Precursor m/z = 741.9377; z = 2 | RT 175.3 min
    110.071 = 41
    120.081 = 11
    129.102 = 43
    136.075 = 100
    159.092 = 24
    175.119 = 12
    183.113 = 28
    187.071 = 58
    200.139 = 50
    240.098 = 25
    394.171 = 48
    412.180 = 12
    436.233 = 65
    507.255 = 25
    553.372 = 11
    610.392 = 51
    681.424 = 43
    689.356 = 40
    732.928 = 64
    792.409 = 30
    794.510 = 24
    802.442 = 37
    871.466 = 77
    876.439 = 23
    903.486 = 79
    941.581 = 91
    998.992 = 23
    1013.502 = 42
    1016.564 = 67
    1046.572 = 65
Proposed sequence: QQATIFLAGPPLVK (confidence 0.90)
Modifications: none; Formula: C70H115N17O18; Theoretical neutral mass: 1481.8606 Da; Bonds covered: 5 of 13; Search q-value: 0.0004; Measured neutral mass: 1481.861 Da; Residues the ladder does not order: Q1-I5, P10-K14
Marked peaks: y5 = 553.372; y6 = 610.392; y7 = 681.424; y8 = 794.510; y9 = 941.581; b6 = 689.356; b7 = 802.442; y1-H2O = 129.102; b2-NH3 = 240.098; b4-NH3 = 412.180; parent-H2O++ = 732.928; immonium F = 120.081

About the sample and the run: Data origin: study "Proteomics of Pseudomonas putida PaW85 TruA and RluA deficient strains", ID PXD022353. The sample comes from Pseudomonas putida KT2440. Experimental condition: strain: PaW85 (KT2440 isogenic); material: whole cells; genotype: wild type; medium: M9 glucose + casamino acids; time: mid-log phase. Protease: trypsin. Mass spectrometer: LTQ Orbitrap XL.